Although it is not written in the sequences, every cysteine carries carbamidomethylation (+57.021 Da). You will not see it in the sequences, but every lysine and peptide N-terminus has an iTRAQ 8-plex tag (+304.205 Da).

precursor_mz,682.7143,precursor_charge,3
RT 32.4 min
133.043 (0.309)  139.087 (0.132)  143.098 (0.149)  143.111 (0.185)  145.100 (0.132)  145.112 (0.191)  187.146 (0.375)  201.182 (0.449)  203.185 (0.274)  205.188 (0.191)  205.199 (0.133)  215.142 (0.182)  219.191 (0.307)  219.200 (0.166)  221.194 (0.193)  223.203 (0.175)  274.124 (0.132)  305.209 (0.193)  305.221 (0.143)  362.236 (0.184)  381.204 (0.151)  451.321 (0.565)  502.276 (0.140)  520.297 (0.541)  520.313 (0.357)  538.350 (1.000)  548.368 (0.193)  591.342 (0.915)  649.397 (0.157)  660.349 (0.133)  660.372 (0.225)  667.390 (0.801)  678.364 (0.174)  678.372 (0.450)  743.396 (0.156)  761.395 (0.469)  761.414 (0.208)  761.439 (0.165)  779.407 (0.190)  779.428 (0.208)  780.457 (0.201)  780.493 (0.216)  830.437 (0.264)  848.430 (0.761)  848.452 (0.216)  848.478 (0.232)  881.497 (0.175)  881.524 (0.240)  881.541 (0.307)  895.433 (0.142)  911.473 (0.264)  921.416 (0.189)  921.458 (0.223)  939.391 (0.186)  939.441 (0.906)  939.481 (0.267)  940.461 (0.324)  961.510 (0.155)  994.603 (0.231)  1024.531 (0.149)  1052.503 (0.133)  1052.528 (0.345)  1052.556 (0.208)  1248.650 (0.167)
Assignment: GSAASTCILTIESK
Confidence: firm
PTMs: only the fixed ones
Chemical formula: C73[13C]14H152N22[15N]2O29S
Calculated monoisotopic mass: 2045.1288 Da
Precursor mass error: -3.8 ppm
Matched intensity: 43%
Bonds covered: 11 of 13
From protein: Ig-like domain-containing protein (NEXN, A0ABI7XGP1)
Residues: 662-675
Peak annotations:
133.043 (0.309)[immonium C(cam)]  139.087 (0.132)[?]  143.098 (0.149)[?]  143.111 (0.185)[?]  145.100 (0.132)[?]  145.112 (0.191)[?]  187.146 (0.375)[?]  201.182 (0.449)[?]  203.185 (0.274)[?]  205.188 (0.191)[?]  205.199 (0.133)[?]  215.142 (0.182)[?]  219.191 (0.307)[?]  219.200 (0.166)[?]  221.194 (0.193)[?]  223.203 (0.175)[?]  274.124 (0.132)[internal-CI]  305.209 (0.193)[?]  305.221 (0.143)[?]  362.236 (0.184)[b1]  381.204 (0.151)[?]  451.321 (0.565)[y1]  502.276 (0.140)[?]  520.297 (0.541)[b3]  520.313 (0.357)[?]  538.350 (1.000)[y2]  548.368 (0.193)[?]  591.342 (0.915)[b4]  649.397 (0.157)[?]  660.349 (0.133)[?]  660.372 (0.225)[b5-H2O]  667.390 (0.801)[y3]  678.364 (0.174)[?]  678.372 (0.450)[b5]  743.396 (0.156)[?]  761.395 (0.469)[?]  761.414 (0.208)[b6-H2O]  761.439 (0.165)[?]  779.407 (0.190)[?]  779.428 (0.208)[b6]  780.457 (0.201)[?]  780.493 (0.216)[?]  830.437 (0.264)[?]  848.430 (0.761)[?]  848.452 (0.216)[?]  848.478 (0.232)[?]  881.497 (0.175)[?]  881.524 (0.240)[y5]  881.541 (0.307)[?]  895.433 (0.142)[?]  911.473 (0.264)[?]  921.416 (0.189)[?]  921.458 (0.223)[b7-H2O]  939.391 (0.186)[?]  939.441 (0.906)[b7]  939.481 (0.267)[?]  940.461 (0.324)[?]  961.510 (0.155)[?]  994.603 (0.231)[y6]  1024.531 (0.149)[?]  1052.503 (0.133)[?]  1052.528 (0.345)[b8]  1052.556 (0.208)[?]  1248.650 (0.167)[b10-H2O]

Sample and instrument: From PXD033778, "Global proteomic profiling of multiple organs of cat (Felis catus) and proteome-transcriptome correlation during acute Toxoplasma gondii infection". The sample is from Felis catus. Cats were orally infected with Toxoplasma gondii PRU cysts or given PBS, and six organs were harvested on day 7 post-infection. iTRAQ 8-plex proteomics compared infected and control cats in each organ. The sample: time: 7 days post-infection. The proteins were cleaved with trypsin. The measurements were made on TripleTOF 5600.